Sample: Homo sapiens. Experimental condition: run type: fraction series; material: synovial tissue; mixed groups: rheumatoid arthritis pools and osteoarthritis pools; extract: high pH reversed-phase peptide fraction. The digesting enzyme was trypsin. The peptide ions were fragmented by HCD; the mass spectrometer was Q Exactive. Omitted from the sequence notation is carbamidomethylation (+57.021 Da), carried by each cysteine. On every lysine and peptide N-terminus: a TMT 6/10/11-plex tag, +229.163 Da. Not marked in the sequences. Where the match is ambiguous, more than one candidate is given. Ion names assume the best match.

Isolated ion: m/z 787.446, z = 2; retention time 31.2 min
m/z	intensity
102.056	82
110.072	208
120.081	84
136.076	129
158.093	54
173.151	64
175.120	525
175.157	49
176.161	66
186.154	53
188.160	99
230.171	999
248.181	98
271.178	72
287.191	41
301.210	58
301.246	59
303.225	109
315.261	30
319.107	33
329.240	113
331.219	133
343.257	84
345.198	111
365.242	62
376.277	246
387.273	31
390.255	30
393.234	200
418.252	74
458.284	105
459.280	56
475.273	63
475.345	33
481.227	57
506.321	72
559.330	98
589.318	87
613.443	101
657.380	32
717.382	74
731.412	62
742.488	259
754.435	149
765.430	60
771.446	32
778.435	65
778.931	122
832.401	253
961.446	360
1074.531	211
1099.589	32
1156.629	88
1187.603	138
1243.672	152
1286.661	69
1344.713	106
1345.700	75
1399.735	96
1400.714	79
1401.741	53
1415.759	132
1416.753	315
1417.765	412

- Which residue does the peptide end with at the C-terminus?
  R, that is, arginine.

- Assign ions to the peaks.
  230.171 -> intact tag; 175.120 -> y1; 961.446 -> b7; 742.488 -> y6; 832.401 -> b6; 1074.531 -> b8; 1243.672 -> y11; 1187.603 -> b9; 331.219 -> b1; 778.931 -> prec-NH3++; 303.225 -> a1; 613.443 -> y5; 1156.629 -> y10; 589.318 -> b4; 102.056 -> imm E; 418.252 -> b2; 717.382 -> b5; 271.178 -> y2-NH3; 778.435 -> prec-H2O++; 475.273 -> b3; 158.093 -> y1-NH3; 387.273 -> y3; 390.255 -> a2

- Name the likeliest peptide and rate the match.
  TSGNQDEILVIR [very strong]

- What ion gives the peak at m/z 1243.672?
  The ion y11 accounts for m/z 1243.672: the last 11 residues (SGNQDEILVIR), charge 1+.

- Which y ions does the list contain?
  y1, y3, y5, y6, y10 and y11.